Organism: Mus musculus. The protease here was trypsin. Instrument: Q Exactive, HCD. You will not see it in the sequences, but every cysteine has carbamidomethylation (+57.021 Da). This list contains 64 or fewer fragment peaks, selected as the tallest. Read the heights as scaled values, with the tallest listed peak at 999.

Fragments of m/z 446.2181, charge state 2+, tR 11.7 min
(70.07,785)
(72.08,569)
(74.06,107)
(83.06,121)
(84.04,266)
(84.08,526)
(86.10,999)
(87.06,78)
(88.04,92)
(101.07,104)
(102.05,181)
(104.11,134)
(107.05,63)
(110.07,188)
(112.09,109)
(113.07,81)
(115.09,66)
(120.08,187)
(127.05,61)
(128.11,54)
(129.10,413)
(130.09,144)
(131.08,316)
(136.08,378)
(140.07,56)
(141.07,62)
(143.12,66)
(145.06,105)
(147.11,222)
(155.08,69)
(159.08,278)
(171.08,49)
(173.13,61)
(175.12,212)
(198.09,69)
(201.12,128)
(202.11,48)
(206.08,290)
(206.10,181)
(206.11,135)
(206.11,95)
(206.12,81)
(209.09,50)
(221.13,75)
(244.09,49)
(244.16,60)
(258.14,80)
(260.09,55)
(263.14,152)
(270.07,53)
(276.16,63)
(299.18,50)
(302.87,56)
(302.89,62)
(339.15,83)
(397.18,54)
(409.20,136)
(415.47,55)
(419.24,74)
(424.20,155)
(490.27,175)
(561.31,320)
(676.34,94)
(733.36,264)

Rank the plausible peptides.
ASGDAARPF - confident

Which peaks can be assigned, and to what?
imm P at 70.07 | imm D at 88.04 | imm R-NH3 at 112.09 | imm F at 120.08 | a2 at 131.08 | b2-H2O at 141.07 | b2 at 159.08 | b3-H2O at 198.09 | int GDA at 244.09 | int SGD at 260.09 | y2 at 263.14 | int AAR at 299.18 | y3 at 419.24 | y4 at 490.27 | y5 at 561.31 | y6 at 676.34 | y7 at 733.36

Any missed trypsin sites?
Missed sites: 0.